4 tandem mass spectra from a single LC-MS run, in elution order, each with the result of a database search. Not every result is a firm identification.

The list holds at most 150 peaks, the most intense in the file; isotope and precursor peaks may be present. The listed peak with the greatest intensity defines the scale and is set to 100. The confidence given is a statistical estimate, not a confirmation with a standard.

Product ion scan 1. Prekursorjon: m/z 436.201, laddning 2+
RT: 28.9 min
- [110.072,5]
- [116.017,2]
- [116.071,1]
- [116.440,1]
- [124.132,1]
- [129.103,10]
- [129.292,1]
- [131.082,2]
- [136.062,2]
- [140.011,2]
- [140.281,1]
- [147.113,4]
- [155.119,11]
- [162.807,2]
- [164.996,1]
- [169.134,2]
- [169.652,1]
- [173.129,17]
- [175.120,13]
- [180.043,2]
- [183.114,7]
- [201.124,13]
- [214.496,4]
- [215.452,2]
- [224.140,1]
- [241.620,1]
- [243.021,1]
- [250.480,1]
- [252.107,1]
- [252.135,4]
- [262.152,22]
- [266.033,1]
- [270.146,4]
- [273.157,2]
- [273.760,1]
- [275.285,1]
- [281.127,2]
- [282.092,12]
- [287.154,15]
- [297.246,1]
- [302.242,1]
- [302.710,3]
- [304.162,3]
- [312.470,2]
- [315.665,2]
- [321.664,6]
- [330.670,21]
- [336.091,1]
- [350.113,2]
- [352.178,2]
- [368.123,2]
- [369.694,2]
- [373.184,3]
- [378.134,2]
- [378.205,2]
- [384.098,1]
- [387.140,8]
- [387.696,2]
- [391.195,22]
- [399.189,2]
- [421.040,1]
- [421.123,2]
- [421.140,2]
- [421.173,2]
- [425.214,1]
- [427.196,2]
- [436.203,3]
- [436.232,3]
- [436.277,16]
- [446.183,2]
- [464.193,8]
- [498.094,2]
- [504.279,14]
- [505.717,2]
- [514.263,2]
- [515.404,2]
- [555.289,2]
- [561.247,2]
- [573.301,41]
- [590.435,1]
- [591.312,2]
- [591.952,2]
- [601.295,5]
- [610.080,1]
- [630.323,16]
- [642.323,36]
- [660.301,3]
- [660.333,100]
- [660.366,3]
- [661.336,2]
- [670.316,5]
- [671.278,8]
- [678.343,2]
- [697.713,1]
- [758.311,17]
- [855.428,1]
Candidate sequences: {"ISS(+79.97)LESR": 0.99}
Assignments: 173.129 a2 | 175.120 y1 | 183.114 b2-H2O | 201.124 b2 | 262.152 y2 | 270.146 b3-H3PO4 | 287.154 y5-H3PO4++ | 330.670 y6-H3PO4++ | 350.113 b3-H2O | 368.123 b3 | 373.184 y3-H2O | 391.195 y3 | 427.196 precursor-H2O++ | 436.203 precursor++ | 504.279 y4 | 573.301 y5-H3PO4 | 660.333 y6-H3PO4 | 661.336 y6-H3PO4 isotope | 671.278 y5 | 758.311 y6

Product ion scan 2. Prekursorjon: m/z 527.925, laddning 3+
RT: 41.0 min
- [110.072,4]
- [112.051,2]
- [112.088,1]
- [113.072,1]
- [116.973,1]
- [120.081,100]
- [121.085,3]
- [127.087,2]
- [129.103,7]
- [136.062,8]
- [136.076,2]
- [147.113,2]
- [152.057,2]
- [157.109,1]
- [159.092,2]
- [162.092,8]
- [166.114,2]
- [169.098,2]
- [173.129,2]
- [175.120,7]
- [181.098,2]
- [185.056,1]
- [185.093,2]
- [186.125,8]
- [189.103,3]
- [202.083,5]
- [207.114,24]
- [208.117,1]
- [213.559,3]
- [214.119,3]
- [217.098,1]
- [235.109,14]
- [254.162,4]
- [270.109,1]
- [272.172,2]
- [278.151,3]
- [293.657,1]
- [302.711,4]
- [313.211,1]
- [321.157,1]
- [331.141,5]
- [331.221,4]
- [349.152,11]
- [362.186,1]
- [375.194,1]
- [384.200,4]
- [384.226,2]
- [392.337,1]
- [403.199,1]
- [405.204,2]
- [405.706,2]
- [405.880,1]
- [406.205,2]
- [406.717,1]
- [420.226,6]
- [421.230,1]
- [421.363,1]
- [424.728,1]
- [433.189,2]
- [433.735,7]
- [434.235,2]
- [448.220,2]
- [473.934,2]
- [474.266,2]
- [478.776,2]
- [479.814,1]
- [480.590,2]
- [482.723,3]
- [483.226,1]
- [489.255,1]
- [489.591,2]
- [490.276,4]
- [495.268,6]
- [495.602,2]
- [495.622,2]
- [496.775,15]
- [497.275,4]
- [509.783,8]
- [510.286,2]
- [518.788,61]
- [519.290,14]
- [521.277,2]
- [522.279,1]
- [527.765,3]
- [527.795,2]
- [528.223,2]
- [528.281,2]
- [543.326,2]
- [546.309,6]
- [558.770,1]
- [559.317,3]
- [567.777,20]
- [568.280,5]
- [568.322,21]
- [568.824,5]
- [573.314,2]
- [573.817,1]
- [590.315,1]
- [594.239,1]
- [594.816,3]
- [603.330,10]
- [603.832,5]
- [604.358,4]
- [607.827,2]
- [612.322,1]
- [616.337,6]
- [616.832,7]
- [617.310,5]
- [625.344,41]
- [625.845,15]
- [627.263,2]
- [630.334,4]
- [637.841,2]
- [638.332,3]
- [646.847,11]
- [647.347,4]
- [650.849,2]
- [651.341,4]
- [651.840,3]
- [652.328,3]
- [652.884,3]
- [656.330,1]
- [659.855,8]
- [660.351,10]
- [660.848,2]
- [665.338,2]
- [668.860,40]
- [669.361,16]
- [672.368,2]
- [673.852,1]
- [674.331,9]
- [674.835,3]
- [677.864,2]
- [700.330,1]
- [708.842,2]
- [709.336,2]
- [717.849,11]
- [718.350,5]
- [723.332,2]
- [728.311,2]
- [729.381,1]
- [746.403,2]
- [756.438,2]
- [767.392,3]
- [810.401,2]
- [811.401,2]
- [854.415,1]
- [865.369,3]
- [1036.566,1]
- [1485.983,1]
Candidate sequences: {"FSNVGLVHTS(+79.97)ERR": 0.85, "FSNVGLVHT(+79.97)SERR": 0.10}
The doubt is over which residue is modified.
Assignments for the leading candidate: 110.072 imm(H) | 112.088 imm(R-NH3) | 120.081 imm(F) | 121.085 imm(F) isotope | 157.109 y1-H2O | 166.114 y2++ | 175.120 y1 | 186.125 int. NV-CO | 202.083 int. SN | 207.114 a2 | 208.117 a2 isotope | 214.119 int. NV | 217.098 b2-H2O | 235.109 b2 | 313.211 y2-H2O | 321.157 a3 | 331.141 b3-H2O | 331.221 y2 | 349.152 b3 | 384.200 y6-H3PO4++ | 384.226 int. NVGL | 420.226 a4 | 421.230 a4 isotope | 433.189 y6++ | 433.735 y7-H3PO4++ | 434.235 y7-H3PO4++ isotope | 448.220 b4 | 482.723 y7++ | 483.226 y7++ isotope | 490.276 y8-H3PO4++ | 495.268 precursor-H3PO4+++ | 495.602 precursor-H3PO4+++ isotope | 518.788 y9-H3PO4++ | 519.290 y9-H3PO4++ isotope | 558.770 y9-H2O++ | 567.777 y9++ | 568.280 y9++ isotope | 568.322 y10-H3PO4++ | 568.824 y10-H3PO4++ isotope | 617.310 y10++ | 625.344 y11-H3PO4++ | 625.845 y11-H3PO4++ isotope | 627.263 y4 | 630.334 y5-H3PO4 | 668.860 y12-H3PO4++ | 669.361 y12-H3PO4++ isotope | 674.331 y11++ | 674.835 y11++ isotope | 708.842 y12-H2O++ | 709.336 y12-NH3++ | 717.849 y12++ | 718.350 y12++ isotope | 728.311 y5 | 767.392 y6-H3PO4 | 865.369 y6 | 1036.566 y9-H3PO4

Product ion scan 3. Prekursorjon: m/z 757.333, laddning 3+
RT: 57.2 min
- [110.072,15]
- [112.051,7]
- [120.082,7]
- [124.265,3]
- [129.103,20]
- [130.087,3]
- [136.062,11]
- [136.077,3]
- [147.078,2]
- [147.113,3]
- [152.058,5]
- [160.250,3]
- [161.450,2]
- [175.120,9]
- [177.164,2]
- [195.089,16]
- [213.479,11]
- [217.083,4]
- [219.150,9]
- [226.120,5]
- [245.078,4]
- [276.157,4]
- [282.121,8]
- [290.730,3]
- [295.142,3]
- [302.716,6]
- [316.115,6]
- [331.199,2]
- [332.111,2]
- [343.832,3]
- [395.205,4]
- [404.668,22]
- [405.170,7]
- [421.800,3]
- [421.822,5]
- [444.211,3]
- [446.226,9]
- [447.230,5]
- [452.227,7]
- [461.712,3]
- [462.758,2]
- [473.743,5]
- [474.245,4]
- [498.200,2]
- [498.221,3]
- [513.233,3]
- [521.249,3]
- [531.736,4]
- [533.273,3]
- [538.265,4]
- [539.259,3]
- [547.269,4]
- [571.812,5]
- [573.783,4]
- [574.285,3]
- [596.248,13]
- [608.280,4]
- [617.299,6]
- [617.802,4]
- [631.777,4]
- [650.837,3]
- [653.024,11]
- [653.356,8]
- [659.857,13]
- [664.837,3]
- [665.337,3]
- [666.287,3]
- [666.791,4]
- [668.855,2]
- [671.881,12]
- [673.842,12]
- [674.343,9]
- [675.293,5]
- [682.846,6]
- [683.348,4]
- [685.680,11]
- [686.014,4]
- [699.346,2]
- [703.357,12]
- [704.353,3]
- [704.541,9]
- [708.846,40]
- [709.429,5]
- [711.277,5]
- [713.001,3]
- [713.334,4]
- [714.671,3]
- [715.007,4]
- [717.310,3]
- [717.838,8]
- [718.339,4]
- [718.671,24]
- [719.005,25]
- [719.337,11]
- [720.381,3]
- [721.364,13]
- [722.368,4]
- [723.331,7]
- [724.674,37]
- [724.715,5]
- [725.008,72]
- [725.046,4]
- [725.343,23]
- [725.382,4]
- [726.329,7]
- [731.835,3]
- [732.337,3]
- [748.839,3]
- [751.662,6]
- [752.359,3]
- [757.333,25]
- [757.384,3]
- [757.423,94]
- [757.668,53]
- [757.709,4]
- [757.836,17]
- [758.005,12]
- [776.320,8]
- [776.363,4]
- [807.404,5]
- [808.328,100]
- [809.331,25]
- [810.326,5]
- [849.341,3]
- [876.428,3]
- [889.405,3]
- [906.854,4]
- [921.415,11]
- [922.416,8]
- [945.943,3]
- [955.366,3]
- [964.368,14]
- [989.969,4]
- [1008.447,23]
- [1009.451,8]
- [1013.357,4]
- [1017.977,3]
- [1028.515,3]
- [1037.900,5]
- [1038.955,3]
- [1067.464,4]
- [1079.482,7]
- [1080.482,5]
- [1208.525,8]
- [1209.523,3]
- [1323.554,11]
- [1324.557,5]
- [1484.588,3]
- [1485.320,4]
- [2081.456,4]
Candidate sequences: {"HGSLGS(+79.97)SIKDEASLPDC(+57.02)SSSR": 0.60, "HGSLGSS(+79.97)IKDEASLPDC(+57.02)SSSR": 0.35}
The doubt is over which residue is modified.
Assignments for the leading candidate: 110.072 imm(H) | 175.120 y1 | 195.089 b2 | 217.083 int. DE-CO | 245.078 int. DE | 282.121 b3 | 316.115 int. DEA | 395.205 b4 | 404.668 y7++ | 405.170 y7++ isotope | 444.211 int. KDEA | 452.227 b5 | 521.249 b6-H3PO4 | 531.736 b10++ | 547.269 b11-H3PO4++ | 596.248 y5 | 608.280 b7-H3PO4 | 631.777 b12++ | 666.287 b13-H2O++ | 666.791 b13-H2O++ isotope | 675.293 b13++ | 682.846 b14-H3PO4++ | 683.348 b14-H3PO4++ isotope | 711.277 y6 | 721.364 b8-H3PO4 | 722.368 b8-H3PO4 isotope | 724.674 precursor-H3PO4+++ | 725.008 precursor-H3PO4+++ isotope | 725.343 precursor-H3PO4+++ 2nd isotope | 726.329 y13++ | 731.835 b14++ | 732.337 b14++ isotope | 751.662 precursor-NH3+++ | 757.333 precursor+++ | 757.668 precursor+++ isotope | 758.005 precursor+++ 2nd isotope | 808.328 y7 | 809.331 y7 isotope | 889.405 y17-H3PO4++ | 921.415 y8 | 922.416 y8 isotope | 945.943 y18-H3PO4++ | 1008.447 y9 | 1009.451 y9 isotope | 1017.977 y20-H3PO4++ | 1079.482 y10 | 1080.482 y10 isotope | 1208.525 y11 | 1209.523 y11 isotope | 1323.554 y12 | 1324.557 y12 isotope

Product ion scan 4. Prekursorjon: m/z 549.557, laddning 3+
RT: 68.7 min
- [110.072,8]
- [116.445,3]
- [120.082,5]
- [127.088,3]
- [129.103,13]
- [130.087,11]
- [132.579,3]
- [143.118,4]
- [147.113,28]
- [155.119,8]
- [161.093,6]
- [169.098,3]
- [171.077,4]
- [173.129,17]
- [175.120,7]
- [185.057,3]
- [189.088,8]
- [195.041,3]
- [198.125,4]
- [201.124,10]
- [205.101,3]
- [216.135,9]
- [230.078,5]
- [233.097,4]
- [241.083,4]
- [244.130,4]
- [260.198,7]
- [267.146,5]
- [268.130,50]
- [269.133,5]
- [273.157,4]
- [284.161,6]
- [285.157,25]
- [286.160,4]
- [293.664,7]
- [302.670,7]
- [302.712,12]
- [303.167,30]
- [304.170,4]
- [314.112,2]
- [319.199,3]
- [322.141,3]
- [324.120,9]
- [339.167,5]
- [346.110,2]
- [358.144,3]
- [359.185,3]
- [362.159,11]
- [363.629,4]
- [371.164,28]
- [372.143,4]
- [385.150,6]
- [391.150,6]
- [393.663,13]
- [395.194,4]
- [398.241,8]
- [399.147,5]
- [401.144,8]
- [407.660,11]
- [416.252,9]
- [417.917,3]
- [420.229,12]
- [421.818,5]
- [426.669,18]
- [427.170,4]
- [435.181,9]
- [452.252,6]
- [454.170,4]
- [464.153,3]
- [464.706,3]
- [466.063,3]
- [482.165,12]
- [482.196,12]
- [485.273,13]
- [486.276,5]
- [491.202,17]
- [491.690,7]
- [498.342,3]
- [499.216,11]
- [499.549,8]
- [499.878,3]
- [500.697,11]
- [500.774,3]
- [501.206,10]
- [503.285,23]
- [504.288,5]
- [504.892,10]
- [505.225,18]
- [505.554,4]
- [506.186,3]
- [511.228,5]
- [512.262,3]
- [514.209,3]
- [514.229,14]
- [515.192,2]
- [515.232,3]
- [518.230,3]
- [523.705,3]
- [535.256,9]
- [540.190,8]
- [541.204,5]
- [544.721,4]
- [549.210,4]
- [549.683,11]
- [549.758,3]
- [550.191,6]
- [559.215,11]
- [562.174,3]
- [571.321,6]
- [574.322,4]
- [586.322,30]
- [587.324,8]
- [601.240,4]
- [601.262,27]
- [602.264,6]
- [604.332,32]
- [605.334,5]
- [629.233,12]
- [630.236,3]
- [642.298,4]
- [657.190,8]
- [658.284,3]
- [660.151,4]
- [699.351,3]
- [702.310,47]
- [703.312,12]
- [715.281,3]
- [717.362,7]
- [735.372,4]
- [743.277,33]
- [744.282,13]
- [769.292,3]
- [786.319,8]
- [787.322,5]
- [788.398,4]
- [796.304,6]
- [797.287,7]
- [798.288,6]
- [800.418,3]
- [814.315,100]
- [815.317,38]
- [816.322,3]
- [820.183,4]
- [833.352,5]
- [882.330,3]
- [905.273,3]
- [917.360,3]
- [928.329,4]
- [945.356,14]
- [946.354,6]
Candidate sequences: {"DNDHFNAMTSLSS(+79.97)K": 0.80, "DNDHFNAMTSLS(+79.97)SK": 0.15}
The doubt is over which residue is modified.
Assignments for the leading candidate: 110.072 imm(H) | 120.082 imm(F) | 129.103 y1-H2O | 130.087 y1-NH3 | 147.113 y1 | 161.093 int. TS-CO | 171.077 int. TS-H2O | 173.129 int. SL-CO | 189.088 int. TS | 201.124 int. SL | 205.101 int. MT-CO | 216.135 y2-H3PO4 | 230.078 b2 | 233.097 int. MT | 302.670 y6-H3PO4++ | 303.167 y3-H3PO4 | 304.170 y3-H3PO4 isotope | 314.112 y2 | 363.629 b6-NH3++ | 372.143 b6++ | 399.147 b7-NH3++ | 401.144 y3 | 407.660 b7++ | 416.252 y4-H3PO4 | 454.170 a4 | 464.153 b4-H2O | 482.165 b4 | 501.206 y9-NH3++ | 503.285 y5-H3PO4 | 504.288 y5-H3PO4 isotope | 514.209 int. NDHF | 514.229 y4 | 515.192 b9-NH3++ | 515.232 y4 isotope | 523.705 b9++ | 601.240 a5 | 601.262 y5 | 602.264 y5 isotope | 604.332 y6-H3PO4 | 605.334 y6-H3PO4 isotope | 629.233 b5 | 630.236 b5 isotope | 702.310 y6 | 703.312 y6 isotope | 715.281 a6 | 735.372 y7-H3PO4 | 743.277 b6 | 744.282 b6 isotope | 786.319 a7 | 787.322 a7 isotope | 796.304 b7-H2O | 797.287 b7-NH3 | 798.288 b7-NH3 isotope | 814.315 b7 | 815.317 b7 isotope | 816.322 b7 2nd isotope | 833.352 y7 | 917.360 a8 | 928.329 b8-NH3 | 945.356 b8 | 946.354 b8 isotope

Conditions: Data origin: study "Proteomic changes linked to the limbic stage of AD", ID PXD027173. The origin of the sample is Homo sapiens. Sample details: material: brain tissue, perirhinal cortex; clinical group: Alzheimer's disease (Braak stage III-IV); extract: Fe(III)-IMAC phosphopeptide enrichment. Cleaved with trypsin. Measured on Q Exactive HF (HCD).